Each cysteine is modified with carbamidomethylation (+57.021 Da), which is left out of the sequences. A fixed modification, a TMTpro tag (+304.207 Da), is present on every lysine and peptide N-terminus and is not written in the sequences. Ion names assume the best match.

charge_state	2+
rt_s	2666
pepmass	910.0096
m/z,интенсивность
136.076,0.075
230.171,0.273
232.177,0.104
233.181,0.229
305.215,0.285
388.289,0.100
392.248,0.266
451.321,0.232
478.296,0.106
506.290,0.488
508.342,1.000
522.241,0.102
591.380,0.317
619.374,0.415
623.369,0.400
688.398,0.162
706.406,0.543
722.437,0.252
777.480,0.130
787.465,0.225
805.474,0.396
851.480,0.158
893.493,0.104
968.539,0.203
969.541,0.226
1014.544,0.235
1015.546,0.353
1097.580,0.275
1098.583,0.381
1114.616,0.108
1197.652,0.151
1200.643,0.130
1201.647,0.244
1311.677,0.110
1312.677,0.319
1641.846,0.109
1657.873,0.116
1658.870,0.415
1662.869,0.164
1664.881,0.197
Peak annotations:
m/z 451.321: y1 +K
m/z 508.342: y2 +G
m/z 623.369: y3 +D
m/z 722.437: y4 +V
m/z 851.480: y5 +E
m/z 1014.544: y6 +Y
m/z 1200.643: y8 +SV
m/z 392.248: b1 +S
m/z 506.290: b2 +N
m/z 619.374: b3 +I
m/z 706.406: b4 +S
m/z 805.474: b5 +V
m/z 968.539: b6 +Y
m/z 1097.580: b7 +E
m/z 1311.677: b9 +VD
m/z 688.398: b4-H2O
m/z 787.465: b5-H2O
m/z 478.296: a2
m/z 591.380: a3
m/z 777.480: a5
m/z 136.076: immonium Y
m/z 305.215: tag ion
m/z 969.541: b6 iso1
Peptide call: SNISVYEVDGK 0.99
Mods: only the fixed ones; Elemental formula: C68[13C]14H133N15[15N]4O26; Error: +1.4 ppm; Bond coverage: 10 of 10; Precursor neutral mass: 1818.005 Da; Order taken from the database: none

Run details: The sample was taken from Homo sapiens. Sample conditions: material: cells. Peptides were generated by digestion with trypsin. Dissociation method: HCD.